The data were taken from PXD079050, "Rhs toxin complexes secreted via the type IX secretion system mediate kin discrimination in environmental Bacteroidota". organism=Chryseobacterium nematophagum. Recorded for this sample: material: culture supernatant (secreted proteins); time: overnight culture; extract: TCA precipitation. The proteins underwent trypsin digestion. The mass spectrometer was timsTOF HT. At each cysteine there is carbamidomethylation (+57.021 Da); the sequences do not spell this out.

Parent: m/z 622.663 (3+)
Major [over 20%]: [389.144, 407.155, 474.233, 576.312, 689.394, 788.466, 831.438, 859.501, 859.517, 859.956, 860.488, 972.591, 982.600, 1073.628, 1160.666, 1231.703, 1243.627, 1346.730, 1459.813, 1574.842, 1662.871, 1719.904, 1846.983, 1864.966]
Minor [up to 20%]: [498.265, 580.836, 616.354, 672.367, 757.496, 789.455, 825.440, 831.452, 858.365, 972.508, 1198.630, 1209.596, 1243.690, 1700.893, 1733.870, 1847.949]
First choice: FGSDLDASTLAVISKGER
P(correct): 99%
Next best: n/a
PTMs: none | Elemental formula: C80H132N22O29 | Monoisotopic mass: 1864.9531 Da | Share of listed intensity explained: 67% | Cleavages seen: 13 of 17 | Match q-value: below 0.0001 | Neutral mass: 1864.967 Da | Order not fixed by the main ion series: S14-R18
Matched peaks: 389.144 b4-H2O, 407.155 b4, 576.312 y5, 580.836 y11^2, 616.354 y12^2, 672.367 y6-NH3, 689.394 y6, 788.466 y7, 831.438 y16^2, 859.501 y8, 859.956 y17^2, 972.591 y9, 1073.628 y10, 1160.666 y11, 1231.703 y12, 1346.730 y13, 1459.813 y14, 1574.842 y15, 1700.893 y17-H2O